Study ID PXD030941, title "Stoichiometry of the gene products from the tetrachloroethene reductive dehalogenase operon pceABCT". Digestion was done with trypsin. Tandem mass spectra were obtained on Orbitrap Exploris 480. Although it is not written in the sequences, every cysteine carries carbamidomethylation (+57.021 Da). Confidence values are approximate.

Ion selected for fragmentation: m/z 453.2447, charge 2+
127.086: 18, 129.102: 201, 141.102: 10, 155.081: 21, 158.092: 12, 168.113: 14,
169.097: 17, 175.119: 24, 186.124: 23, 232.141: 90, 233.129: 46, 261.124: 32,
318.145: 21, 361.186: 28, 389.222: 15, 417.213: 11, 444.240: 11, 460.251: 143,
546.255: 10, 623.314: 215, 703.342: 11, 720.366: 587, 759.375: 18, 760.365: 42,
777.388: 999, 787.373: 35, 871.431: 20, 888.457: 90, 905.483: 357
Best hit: KGPYVEGR
Certainty: 99%
Also possible: n/a
Mods: none; Calculated mass: 904.4767 Da; Share of listed intensity explained: 88%; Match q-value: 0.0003; Neutral mass: 904.475 Da; Residues the ladder does not order: none
Fragment ions:
127.086  int(GP-CO)
155.081  int(GP)
158.092  y1-NH3
168.113  b2-H2O
169.097  b2-NH3
175.119  y1
186.124  b2
232.141  y2
233.129  int(PY-CO)
261.124  int(PY)
318.145  int(GPY)
361.186  y3
417.213  int(GPYV)
444.240  precursor-H2O++
460.251  y4
546.255  int(PYVEG)
623.314  y5
703.342  y6-NH3
720.366  y6
759.375  y7-H2O
760.365  y7-NH3
777.388  y7
905.483  precursor